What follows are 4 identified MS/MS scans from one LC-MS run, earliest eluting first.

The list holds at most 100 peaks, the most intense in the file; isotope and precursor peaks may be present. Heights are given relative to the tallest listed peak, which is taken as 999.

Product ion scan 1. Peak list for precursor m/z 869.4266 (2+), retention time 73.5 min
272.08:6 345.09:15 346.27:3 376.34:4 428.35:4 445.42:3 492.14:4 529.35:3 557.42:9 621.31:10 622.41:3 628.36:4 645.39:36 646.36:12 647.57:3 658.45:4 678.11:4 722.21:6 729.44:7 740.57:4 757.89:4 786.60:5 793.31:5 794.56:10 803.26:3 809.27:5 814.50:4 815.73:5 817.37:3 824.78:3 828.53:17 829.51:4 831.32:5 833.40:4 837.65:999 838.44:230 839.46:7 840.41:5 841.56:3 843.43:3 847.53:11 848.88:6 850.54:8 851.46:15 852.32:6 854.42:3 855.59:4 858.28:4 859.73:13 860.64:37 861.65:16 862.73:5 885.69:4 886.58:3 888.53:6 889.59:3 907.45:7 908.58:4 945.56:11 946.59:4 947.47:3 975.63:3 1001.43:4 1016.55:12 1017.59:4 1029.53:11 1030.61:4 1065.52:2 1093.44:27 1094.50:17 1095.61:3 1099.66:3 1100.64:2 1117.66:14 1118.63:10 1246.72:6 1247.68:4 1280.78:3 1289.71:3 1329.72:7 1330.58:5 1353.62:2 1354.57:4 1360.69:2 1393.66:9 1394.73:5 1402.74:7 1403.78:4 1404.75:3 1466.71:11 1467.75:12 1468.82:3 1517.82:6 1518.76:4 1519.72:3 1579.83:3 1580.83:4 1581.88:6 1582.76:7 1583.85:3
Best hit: [+229.1629]-DM[+15.9949]ETAGGWPYIPR
Match confidence: very likely, 90%
PTMs: a TMT 6/10/11-plex tag on the N-terminus and oxidation on M2
Cleavages seen: 1 of 12
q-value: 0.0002
Order taken from the database: D1-W8, P9-R13
Identified fragments: 645.39 = y(5) | 646.36 = y(5) M+1 | 860.64 = precursor-H2O++ | 1093.44 = b(8) | 1094.50 = b(8) M+1

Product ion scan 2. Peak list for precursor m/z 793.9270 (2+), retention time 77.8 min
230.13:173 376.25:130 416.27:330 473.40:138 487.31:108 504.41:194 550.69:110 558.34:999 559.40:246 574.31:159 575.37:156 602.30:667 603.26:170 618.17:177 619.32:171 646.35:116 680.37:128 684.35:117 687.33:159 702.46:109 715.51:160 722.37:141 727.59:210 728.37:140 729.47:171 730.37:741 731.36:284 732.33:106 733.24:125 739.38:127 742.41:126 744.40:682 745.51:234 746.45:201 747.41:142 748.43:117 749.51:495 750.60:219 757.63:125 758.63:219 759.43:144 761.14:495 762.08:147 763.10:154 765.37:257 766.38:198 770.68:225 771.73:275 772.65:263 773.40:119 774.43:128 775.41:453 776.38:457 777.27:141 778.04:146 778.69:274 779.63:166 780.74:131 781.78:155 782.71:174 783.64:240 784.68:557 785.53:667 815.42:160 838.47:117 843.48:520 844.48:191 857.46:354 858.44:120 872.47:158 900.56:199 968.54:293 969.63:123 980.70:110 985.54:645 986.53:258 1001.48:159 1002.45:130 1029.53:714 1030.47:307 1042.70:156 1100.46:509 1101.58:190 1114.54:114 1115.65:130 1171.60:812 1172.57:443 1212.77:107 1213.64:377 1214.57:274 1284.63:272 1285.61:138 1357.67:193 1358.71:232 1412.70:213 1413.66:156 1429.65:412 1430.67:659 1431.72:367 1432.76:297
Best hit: [+229.1629]-WGEQIGEALAQR
Match confidence: near certain, 99%
PTMs: a TMT 6/10/11-plex tag on the N-terminus
Cleavages seen: 11 of 11
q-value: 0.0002
Order taken from the database: none
Identified fragments: 416.27 = b(1) | 473.40 = b(2) | 487.31 = y(4) | 558.34 = y(5) | 559.40 = y(5) M+1 | 574.31 = a(3) | 602.30 = b(3) | 603.26 = b(3) M+1 | 687.33 = y(6) | 702.46 = a(4) | 730.37 = b(4) | 731.36 = b(4) M+1 | 744.40 = y(7) | 745.51 = y(7) M+1 | 784.68 = precursor-H2O++ | 815.42 = a(5) | 843.48 = b(5) | 844.48 = b(5) M+1 | 857.46 = y(8) | 858.44 = y(8) M+1 | 900.56 = b(6) | 968.54 = y(9)-NH3 | 969.63 = y(9)-NH3 M+1 | 985.54 = y(9) | 986.53 = y(9) M+1 | 1029.53 = b(7) | 1030.47 = b(7) M+1 | 1100.46 = b(8) | 1101.58 = b(8) M+1 | 1114.54 = y(10) | 1171.60 = y(11) | 1172.57 = y(11) M+1 | 1213.64 = b(9) | 1214.57 = b(9) M+1 | 1284.63 = b(10) | 1285.61 = b(10) M+1 | 1412.70 = b(11) | 1413.66 = b(11) M+1

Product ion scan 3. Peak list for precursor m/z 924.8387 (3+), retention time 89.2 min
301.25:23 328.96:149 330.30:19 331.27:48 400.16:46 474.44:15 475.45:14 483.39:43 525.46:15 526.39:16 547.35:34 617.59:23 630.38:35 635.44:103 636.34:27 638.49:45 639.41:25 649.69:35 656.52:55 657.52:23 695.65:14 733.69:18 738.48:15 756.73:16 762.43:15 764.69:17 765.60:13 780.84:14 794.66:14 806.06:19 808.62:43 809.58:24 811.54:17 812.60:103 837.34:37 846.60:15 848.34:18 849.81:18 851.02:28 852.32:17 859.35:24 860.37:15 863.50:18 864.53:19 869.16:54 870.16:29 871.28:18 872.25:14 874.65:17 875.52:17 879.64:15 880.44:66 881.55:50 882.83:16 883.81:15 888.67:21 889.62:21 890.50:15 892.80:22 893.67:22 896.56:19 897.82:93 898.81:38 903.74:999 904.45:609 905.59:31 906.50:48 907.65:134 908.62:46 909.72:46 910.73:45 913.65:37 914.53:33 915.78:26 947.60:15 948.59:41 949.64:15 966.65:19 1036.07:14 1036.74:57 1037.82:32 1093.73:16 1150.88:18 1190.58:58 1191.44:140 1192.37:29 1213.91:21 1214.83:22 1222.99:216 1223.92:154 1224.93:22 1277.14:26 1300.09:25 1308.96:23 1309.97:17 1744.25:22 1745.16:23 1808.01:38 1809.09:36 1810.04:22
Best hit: [+229.1629]-VPVLGIVENM[+15.9949]SYFIPPDLPDRR
Match confidence: near certain, 99%
PTMs: a TMT 6/10/11-plex tag on the N-terminus and oxidation on M10
Cleavages seen: 8 of 21
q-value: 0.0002
Order taken from the database: P2-L4, G5-I6, N9-I14, P15-D17, L18-D20
Identified fragments: 301.25 = a(1) | 328.96 = y(5)++ | 331.27 = y(2) | 483.39 = y(8)++ | 638.49 = b(4) | 656.52 = y(5) | 657.52 = y(5) M+1 | 808.62 = b(6) | 809.58 = b(6) M+1 | 869.16 = y(14)++ | 904.45 = b(14)++ | 907.65 = b(7) | 908.62 = b(7) M+1 | 948.59 = y(8)-NH3 | 949.64 = y(8)-NH3 M+1 | 1036.74 = b(8) | 1037.82 = b(8) M+1 | 1222.99 = y(21)++ | 1808.01 = b(14) | 1809.09 = b(14) M+1

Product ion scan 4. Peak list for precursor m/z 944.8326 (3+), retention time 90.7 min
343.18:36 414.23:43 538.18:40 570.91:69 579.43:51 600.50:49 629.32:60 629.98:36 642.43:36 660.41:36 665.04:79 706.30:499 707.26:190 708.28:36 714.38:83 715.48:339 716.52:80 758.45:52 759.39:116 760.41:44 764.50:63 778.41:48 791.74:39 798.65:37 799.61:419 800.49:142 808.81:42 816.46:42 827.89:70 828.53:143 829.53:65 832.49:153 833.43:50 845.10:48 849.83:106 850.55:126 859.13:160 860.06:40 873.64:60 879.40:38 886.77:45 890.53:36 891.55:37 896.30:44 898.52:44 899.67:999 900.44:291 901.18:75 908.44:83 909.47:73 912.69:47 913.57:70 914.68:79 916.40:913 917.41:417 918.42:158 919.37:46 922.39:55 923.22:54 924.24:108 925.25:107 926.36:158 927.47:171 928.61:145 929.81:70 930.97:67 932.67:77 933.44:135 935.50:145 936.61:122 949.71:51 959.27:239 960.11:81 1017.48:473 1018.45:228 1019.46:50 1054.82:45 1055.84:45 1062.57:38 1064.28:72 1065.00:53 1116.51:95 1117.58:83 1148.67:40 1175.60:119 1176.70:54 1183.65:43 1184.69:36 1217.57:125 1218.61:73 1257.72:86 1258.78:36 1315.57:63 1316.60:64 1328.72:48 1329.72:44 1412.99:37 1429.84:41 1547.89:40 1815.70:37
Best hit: [+229.1629]-AVEGGAPISFVATWTVTPLPADM[+15.9949]TR
Match confidence: very likely, 90%
PTMs: a TMT 6/10/11-plex tag on the N-terminus and oxidation on M23
Cleavages seen: 10 of 24
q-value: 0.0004
Order taken from the database: A1-A6, P7-V11, P18-L19, P20-A21, D22-R25
Identified fragments: 538.18 = y(4) | 665.04 = b(12)++ | 706.30 = y(6) | 707.26 = y(6) M+1 | 714.38 = b(6) | 715.48 = b(13)++ | 799.61 = b(14)-H2O++ | 849.83 = b(15)-H2O++ | 859.13 = b(15)++ | 899.67 = b(16)-H2O++ | 908.44 = b(16)++ | 916.40 = y(8) | 917.41 = y(8) M+1 | 959.27 = b(17)++ | 1017.48 = y(9) | 1018.45 = y(9) M+1 | 1064.28 = b(19)++ | 1116.51 = y(10) | 1117.58 = y(10) M+1 | 1217.57 = y(11) | 1218.61 = y(11) M+1 | 1257.72 = b(11) | 1258.78 = b(11) M+1 | 1328.72 = b(12) | 1429.84 = b(13)

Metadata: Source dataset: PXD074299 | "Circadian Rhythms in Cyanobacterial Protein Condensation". This sample is of Synechococcus elongatus PCC 7942 = FACHB-805 origin. Sample details: strain: PCC 7942; time: dawn; extract: soluble supernatant fraction. The digestion used trypsin. MS2 spectra: CID, acquired on Orbitrap Fusion Lumos. Fragment tolerance: 0.5 m/z.